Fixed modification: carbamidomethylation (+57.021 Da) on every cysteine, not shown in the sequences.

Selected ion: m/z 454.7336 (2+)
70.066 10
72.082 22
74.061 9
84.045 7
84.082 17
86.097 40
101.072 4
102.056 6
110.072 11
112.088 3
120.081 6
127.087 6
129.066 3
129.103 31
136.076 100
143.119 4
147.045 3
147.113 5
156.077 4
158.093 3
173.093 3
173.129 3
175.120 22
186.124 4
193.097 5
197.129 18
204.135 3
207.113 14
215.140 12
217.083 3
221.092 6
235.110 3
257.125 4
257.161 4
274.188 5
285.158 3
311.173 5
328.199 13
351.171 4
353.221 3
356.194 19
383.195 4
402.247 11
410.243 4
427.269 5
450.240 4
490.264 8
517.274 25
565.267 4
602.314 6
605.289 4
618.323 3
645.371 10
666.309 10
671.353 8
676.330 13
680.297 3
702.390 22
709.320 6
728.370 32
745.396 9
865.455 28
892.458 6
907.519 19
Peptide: YGK[Carbamyl]DQVR
Match confidence: strong
Alternatives: none in contention
Modifications: carbamylation on K3 | Molecular formula: C38H61N13O13 | Monoisotopic mass: 907.4512 Da | Explained intensity: 38% | Bond coverage: 6 of 6 | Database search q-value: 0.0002 | Observed mass: 907.453 Da
Peak labels: 72.08 (immonium V), 84.05 (immonium Q-NH3), 101.07 (immonium Q), 112.09 (immonium R-NH3), 136.08 (immonium Y), 158.09 (y1-NH3), 175.12 (y1), 193.10 (a2), 221.09 (b2), 257.16 (y2-NH3), 274.19 (y2), 402.25 (y3), 517.27 (y4), 671.35 (y5-NH3), 728.37 (y6-NH3), 745.40 (y6)

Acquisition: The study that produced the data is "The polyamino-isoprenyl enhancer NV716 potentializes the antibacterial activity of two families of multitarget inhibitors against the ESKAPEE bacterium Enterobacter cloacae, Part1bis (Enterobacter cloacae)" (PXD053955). The sample is from Enterobacter cloacae. Conditions of this sample: strain: ATCC 23355; material: cell lysate; extract: streptavidin enrichment of click-labelled proteins. Proteins were proteolysed with trypsin. Measurements were performed with Q Exactive Plus as the instrument. Peaks come from MaxQuant's processed lists, in which most multiply charged fragments are given as 1+.